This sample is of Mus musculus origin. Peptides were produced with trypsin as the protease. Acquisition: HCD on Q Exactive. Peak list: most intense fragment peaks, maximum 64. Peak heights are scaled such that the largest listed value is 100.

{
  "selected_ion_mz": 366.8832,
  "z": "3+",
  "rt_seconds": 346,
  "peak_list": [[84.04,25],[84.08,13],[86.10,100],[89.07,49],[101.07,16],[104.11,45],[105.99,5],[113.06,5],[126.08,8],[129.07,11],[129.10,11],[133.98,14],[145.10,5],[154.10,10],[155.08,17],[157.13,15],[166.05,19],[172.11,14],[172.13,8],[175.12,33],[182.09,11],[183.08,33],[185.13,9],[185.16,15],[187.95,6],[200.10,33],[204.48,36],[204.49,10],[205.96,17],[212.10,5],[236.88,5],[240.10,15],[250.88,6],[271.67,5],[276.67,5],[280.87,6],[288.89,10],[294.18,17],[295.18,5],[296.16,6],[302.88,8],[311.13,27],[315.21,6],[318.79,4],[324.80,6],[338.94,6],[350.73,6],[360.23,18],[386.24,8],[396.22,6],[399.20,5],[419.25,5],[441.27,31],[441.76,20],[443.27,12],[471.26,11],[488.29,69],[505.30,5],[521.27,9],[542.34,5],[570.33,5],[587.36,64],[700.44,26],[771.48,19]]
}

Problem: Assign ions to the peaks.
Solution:
  175.12 y1 +R
  360.23 y2 +K(cam)
  488.29 y3 +Q
  587.36 y4 +V
  294.18 y4^2
  700.44 y5 +L
  350.73 y5^2
  771.48 y6 +A
  386.24 y6^2
  200.10 b2 +AQ
  399.20 b4 +QA
  471.26 y3-NH3
  570.33 y4-NH3
  441.76 y7-NH3^2
  182.09 b2-H2O
  183.08 b2-NH3
  311.13 b3-NH3
  172.11 a2
  157.13 internal AL-CO
  185.13 internal AL
  84.04 imm. Q-NH3
  86.10 imm. L/I
  101.07 imm. Q

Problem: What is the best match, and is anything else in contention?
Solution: AQQALVQK(cam)R (good)